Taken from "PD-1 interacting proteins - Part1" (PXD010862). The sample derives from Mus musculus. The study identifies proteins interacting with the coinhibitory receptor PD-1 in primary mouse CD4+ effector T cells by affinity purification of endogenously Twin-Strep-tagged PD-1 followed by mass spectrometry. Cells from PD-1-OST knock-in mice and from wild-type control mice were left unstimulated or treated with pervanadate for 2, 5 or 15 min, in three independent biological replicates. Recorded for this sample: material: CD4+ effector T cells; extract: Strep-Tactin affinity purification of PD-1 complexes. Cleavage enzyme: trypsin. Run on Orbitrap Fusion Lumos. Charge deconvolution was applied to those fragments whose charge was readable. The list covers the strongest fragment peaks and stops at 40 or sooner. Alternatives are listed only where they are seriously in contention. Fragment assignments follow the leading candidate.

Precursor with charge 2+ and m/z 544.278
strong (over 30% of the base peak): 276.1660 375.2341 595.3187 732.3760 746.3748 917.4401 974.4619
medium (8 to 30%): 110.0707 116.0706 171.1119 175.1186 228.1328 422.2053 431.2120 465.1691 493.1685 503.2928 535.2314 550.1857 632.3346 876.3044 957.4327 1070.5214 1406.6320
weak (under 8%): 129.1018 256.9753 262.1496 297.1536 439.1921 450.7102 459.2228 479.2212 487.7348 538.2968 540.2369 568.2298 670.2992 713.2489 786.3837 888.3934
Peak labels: 632.3346: y5; 746.3748: y6; 974.4619: y8; 487.7348: y8 2+; 228.1328: b2; 129.1018: y1-H2O; 957.4327: y8-NH3; 479.2212: y8-NH3 2+; 439.1921: b4-NH3
Candidates, best first: {"LNNNQDKNK": "high"}
Modified residues: none
Cleavages seen: 4 of 8
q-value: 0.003